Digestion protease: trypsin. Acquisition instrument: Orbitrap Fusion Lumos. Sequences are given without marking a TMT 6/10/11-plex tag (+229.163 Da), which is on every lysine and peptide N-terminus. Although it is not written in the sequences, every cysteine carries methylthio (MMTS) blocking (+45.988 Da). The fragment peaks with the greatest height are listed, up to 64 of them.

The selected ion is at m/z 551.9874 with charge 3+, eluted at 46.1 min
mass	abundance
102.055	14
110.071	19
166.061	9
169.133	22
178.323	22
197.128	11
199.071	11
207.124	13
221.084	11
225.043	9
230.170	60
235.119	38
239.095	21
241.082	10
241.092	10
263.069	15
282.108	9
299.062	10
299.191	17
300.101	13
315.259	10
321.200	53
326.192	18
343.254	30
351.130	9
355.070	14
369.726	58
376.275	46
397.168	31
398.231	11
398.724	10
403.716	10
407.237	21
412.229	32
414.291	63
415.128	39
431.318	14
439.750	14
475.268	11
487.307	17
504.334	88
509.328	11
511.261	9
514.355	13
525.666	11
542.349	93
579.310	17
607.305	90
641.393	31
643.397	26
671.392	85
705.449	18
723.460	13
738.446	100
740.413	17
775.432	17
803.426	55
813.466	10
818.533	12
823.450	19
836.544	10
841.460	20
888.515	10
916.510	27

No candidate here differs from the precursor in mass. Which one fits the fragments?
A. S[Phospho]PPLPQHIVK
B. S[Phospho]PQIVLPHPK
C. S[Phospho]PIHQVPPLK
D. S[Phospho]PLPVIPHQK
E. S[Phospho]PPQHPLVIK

Chosen: D (S[Phospho]PLPVIPHQK). Ion types: b and y; matched: 2 for A, 2 for B, 3 for C, 10 for D and 2 for E.

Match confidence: confident, 99%
Identified fragments:
y(1)	376.275
y(2)	504.334
y(3)	641.393
y(3)++	321.200
y(4)	738.446
y(4)++	369.726
b(1)	397.168
b(3)	607.305
b(5)	803.426
b(6)	916.510
y(2)-NH3	487.307
b(3)-H3PO4	509.328
b(5)-H3PO4	705.449
b(6)-H3PO4	818.533
a(3)	579.310
a(5)	775.432
a(6)	888.515
PV-CO internal	169.133
PV internal	197.128
PH-CO internal	207.124
PH internal	235.119
imm. H	110.071
whole tag	230.170